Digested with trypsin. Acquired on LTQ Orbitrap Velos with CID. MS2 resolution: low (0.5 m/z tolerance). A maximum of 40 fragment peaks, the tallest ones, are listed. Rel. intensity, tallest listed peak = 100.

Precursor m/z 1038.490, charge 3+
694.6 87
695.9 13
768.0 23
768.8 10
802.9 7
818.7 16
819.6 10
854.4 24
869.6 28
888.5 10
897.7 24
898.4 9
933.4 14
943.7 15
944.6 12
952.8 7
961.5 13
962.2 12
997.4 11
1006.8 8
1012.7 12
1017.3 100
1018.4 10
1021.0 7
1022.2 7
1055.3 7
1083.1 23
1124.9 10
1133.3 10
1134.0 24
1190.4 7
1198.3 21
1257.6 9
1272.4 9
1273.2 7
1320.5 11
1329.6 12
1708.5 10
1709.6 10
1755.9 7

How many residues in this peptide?
It contains 26 residues.

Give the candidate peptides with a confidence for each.
* [Acetyl]-ADDLDFETGDAGASATFPMQC[Nethylmaleimide]SALRK[TMT6plex]: almost certain, 99%

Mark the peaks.
694.6: y9^2
897.7: y13^2
1134.0: y19^2
768.0: y10^2
1083.1: y18^2
1198.3: y20^2
818.7: y11^2
933.4: y14^2
961.5: y15^2
1329.6: y22^2
997.4: y16^2
1320.5: b13
888.5: y13-18^2
952.8: y15-18^2
1190.4: b22-18^2

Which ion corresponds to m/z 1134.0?
The signal at m/z 1134.0 corresponds to y19^2, namely the last 19 residues (TGDAGASATFPMQCSALRK), charge 2+.

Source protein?
Eukaryotic translation initiation factor 5A-1 (Eif5a, P63242), residues 2 to 27; number of other genes with the same peptide: 1.

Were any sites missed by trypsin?
1 (after R25).

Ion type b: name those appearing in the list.
b13.